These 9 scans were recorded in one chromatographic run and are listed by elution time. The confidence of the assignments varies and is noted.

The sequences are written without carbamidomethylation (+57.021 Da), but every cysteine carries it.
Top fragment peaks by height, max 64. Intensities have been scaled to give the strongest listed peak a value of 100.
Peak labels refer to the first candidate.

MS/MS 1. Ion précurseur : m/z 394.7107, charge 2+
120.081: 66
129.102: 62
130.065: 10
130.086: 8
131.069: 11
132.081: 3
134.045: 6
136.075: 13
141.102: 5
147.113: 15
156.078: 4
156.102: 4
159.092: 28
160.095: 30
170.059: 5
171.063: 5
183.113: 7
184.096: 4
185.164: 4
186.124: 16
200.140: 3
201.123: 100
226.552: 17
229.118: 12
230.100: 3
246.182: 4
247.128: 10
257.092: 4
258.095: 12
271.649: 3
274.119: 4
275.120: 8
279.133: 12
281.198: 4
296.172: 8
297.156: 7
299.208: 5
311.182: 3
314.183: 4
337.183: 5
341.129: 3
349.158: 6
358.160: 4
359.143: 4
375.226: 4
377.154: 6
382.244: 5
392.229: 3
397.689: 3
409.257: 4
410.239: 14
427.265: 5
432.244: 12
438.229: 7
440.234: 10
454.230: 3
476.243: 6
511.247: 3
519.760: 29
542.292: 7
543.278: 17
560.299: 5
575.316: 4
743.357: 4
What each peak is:
- 134.045: y1
- 247.128: y2
- 375.226: y3
- 432.244: y4
- 560.299: y5
- 229.118: b2
- 542.292: b5
- 271.649: b5 2+
- 543.278: y5-NH3
- 201.123: a2
- 299.208: int(GKI)
- 314.183: int(QGK)
- 427.265: int(LQGK)
Hits:
- DLQGKID (medium, 80%)
- another sequence or form (very low, 20%)

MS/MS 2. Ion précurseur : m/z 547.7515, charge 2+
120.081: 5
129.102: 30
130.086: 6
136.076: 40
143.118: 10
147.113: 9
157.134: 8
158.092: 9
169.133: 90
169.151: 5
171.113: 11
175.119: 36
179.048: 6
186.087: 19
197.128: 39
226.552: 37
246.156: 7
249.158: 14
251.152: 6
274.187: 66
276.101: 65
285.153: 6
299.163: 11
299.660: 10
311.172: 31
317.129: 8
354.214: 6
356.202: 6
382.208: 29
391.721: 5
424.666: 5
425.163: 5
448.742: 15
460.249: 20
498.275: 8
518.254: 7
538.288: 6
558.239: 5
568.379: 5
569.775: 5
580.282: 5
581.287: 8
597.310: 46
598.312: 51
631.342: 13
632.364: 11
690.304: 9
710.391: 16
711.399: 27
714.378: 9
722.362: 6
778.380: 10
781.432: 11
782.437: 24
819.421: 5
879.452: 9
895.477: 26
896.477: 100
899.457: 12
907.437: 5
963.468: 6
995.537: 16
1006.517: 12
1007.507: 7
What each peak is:
- 175.119: y1
- 274.187: y2
- 518.254: y4
- 631.342: y5
- 778.380: y6
- 963.468: y8
- 317.129: b3
- 158.092: y1-NH3
- 714.378: y6-CH4SO
- 899.457: y8-CH4SO
Hits:
- MGQM[Oxidation]LEDVR (fairly high, 90%)

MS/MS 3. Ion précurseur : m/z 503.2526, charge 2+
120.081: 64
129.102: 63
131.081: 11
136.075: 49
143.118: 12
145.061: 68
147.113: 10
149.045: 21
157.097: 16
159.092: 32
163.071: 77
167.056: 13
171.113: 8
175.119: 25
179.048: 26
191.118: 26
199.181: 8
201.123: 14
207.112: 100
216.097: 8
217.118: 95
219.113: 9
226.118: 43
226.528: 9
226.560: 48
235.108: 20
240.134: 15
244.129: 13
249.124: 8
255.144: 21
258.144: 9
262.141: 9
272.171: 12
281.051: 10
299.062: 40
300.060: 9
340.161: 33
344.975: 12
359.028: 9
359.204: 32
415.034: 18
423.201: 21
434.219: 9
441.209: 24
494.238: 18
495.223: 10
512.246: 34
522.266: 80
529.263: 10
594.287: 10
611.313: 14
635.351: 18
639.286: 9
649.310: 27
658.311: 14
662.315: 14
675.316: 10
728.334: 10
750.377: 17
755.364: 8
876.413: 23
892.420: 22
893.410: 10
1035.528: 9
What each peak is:
- 175.119: y1
- 434.219: y3
- 649.310: y5
- 892.420: y7
- 171.113: b2
- 143.118: a2
- 159.092: Imm-W
Hits:
- LGWSQMQR (medium, 65%)
- another sequence or form (very low, 35%)

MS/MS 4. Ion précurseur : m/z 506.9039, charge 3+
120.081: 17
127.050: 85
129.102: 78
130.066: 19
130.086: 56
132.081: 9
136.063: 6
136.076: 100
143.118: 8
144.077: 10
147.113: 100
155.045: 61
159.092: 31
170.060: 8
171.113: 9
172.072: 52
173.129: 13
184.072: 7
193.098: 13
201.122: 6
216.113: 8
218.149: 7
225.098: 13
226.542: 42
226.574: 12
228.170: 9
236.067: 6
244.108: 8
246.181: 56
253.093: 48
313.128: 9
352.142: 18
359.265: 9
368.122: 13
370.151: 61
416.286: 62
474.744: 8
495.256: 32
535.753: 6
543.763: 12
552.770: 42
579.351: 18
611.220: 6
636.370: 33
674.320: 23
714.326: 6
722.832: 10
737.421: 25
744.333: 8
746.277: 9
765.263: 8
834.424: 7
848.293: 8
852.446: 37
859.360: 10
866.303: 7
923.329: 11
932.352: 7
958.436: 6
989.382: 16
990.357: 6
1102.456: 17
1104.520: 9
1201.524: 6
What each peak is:
- 147.113: y1
- 246.181: y2
- 359.265: y3
- 416.286: y4
- 579.351: y5
- 636.370: y6
- 737.421: y7
- 852.446: y8
- 495.256: y9 2+
- 552.770: y10 2+
- 674.320: y12 2+
- 172.072: b2
- 129.102: y1-H2O
- 130.086: y1-NH3
- 228.170: y2-H2O
- 543.763: y10-H2O 2+
- 722.832: y13-NH3 2+
- 155.045: b2-NH3
- 765.263: b7-NH3
- 866.303: b8-NH3
- 923.329: b9-NH3
- 144.077: a2
- 143.118: int(GL-CO)
- 171.113: int(GL)
- 216.113: int(GW-CO)
- 225.098: int(DH-CO)
- 244.108: int(GW)
- 253.093: int(DH)
- 368.122: int(DHD)
- 136.076: Imm-Y
- 159.092: Imm-W
Hits:
- GNGWDHDTGYGLVK (high, 99%)

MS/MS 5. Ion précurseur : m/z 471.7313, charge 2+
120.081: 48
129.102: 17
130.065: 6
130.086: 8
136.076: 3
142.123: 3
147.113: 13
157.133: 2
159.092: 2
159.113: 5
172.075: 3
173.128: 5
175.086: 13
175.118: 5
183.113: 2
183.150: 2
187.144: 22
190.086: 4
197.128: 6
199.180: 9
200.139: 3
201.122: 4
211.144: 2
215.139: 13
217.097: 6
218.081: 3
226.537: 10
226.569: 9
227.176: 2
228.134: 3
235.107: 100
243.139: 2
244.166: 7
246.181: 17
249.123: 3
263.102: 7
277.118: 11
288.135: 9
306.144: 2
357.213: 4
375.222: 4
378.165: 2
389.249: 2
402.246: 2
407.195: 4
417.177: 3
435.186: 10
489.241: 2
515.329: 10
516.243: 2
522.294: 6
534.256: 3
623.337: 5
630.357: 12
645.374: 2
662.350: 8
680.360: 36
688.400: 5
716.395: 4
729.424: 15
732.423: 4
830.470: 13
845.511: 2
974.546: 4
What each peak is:
- 147.113: y1
- 246.181: y2
- 375.222: y3
- 522.294: y4
- 623.337: y5
- 680.360: y6
- 263.102: b2
- 129.102: y1-H2O
- 130.086: y1-NH3
- 357.213: y3-H2O
- 662.350: y6-H2O
- 235.107: a2
- 249.123: int(TF)
- 277.118: int(FE)
- 288.135: int(FGT-H2O)
- 306.144: int(FGT)
- 378.165: int(TFE)
- 435.186: int(GTFE)
- 120.081: Imm-F
Hits:
- DFGTFEVK (high, 99%)

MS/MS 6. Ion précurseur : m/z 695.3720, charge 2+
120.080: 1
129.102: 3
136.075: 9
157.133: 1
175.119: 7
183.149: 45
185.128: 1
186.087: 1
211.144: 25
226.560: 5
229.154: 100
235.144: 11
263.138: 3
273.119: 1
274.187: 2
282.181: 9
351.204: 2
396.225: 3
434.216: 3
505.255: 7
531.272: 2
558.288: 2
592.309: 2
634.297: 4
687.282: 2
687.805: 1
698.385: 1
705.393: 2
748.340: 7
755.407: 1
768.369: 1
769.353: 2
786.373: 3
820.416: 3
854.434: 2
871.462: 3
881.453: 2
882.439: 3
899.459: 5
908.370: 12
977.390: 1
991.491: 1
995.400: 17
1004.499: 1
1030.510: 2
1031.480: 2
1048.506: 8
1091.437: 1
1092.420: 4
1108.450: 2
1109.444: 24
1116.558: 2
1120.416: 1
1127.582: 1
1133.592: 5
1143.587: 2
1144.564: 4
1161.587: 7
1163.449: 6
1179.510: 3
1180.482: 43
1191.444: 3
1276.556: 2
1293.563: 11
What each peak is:
- 229.154: y2
- 263.138: b2
- 592.309: b6
- 705.393: b7
- 820.416: b8
- 991.491: b10
- 1048.506: b11
- 1161.587: b12
- 211.144: y2-H2O
- 1031.480: b11-NH3
- 1143.587: b12-H2O
- 1144.564: b12-NH3
- 235.144: a2
- 1133.592: a12
- 136.075: Imm-Y
Hits:
- YVGSGKLDGNGIPL (high, 99%)

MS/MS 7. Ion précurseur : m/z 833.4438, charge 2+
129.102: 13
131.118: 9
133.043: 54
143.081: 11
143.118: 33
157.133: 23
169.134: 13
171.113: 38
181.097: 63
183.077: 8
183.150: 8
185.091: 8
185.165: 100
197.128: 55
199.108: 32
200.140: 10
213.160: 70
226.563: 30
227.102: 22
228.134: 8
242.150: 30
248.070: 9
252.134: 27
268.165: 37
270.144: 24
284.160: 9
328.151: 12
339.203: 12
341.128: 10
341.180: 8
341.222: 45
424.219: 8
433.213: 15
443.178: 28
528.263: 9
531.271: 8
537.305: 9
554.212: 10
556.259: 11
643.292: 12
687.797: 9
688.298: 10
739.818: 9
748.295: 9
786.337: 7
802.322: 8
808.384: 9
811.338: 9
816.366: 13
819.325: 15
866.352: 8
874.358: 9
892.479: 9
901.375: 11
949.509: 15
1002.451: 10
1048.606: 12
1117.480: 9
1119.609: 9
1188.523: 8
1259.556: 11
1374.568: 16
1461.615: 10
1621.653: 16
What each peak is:
- 892.479: b8
- 949.509: b9
- 1119.609: b11
Hits:
- LEHTIANLGVAAENLT (low, 40%)
- another sequence or form (low, 60%)

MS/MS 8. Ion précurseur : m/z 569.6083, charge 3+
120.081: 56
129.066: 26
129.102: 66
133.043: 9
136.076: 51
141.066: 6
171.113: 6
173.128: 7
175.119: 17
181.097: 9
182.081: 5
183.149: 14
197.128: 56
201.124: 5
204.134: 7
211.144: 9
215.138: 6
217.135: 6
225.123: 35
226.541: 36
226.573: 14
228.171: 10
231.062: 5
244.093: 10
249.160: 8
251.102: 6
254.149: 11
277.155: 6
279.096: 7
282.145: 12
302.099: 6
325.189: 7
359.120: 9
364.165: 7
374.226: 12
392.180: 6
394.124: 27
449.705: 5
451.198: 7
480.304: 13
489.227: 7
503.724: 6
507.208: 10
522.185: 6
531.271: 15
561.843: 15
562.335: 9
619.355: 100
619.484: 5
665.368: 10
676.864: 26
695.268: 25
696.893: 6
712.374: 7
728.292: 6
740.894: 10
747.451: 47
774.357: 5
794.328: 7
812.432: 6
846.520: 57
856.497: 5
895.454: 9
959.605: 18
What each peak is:
- 204.134: y2
- 364.165: y3
- 451.198: y4
- 695.268: y6
- 665.368: b5
- 812.432: b6
- 129.102: y1-H2O
- 120.081: Imm-F
- 133.043: Imm-C(cam)
Hits:
- KFFLEFTVDESCGK (fairly high, 90%)

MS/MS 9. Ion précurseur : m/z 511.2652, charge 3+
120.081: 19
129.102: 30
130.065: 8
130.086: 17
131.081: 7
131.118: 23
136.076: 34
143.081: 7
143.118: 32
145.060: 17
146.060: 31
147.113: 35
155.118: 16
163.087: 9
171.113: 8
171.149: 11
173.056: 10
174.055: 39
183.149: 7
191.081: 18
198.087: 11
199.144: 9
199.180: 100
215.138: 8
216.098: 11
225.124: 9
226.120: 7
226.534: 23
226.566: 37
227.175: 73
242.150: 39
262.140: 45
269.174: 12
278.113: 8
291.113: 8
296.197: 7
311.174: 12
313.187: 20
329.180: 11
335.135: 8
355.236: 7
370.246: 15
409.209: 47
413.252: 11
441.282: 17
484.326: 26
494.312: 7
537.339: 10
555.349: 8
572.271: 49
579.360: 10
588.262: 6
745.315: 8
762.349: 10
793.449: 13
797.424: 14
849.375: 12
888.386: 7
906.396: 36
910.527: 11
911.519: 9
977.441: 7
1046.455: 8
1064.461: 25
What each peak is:
- 147.113: y1
- 262.140: y2
- 409.209: y3
- 572.271: y4
- 762.349: y5
- 849.375: y6
- 906.396: y7
- 977.441: y8
- 1064.461: y9
- 227.175: b2
- 555.349: b5
- 129.102: y1-H2O
- 130.086: y1-NH3
- 745.315: y5-NH3
- 888.386: y7-H2O
- 1046.455: y9-H2O
- 537.339: b5-H2O
- 199.180: a2
- 145.060: int(GS)
- 198.087: int(QS-H2O)
- 216.098: int(QS)
- 242.150: int(LQ)
- 278.113: int(SW[Trp->Kynurenin])
- 329.180: int(LQS)
- 335.135: int(GSW[Trp->Kynurenin])
- 355.236: int(LLQ)
- 120.081: Imm-F
- 136.076: Imm-Y
Hits:
- ILLQSAGSW[Trp->Kynurenin]YFDK (fairly high, 90%)

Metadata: The sample is from Fervidobacterium pennivorans DSM 9078. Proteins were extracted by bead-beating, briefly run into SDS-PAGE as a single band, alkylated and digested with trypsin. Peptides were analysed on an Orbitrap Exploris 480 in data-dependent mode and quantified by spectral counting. Sample details: strain: DSM 9078; genome: CP003260. enzyme=trypsin. Spectra from Orbitrap Exploris 480.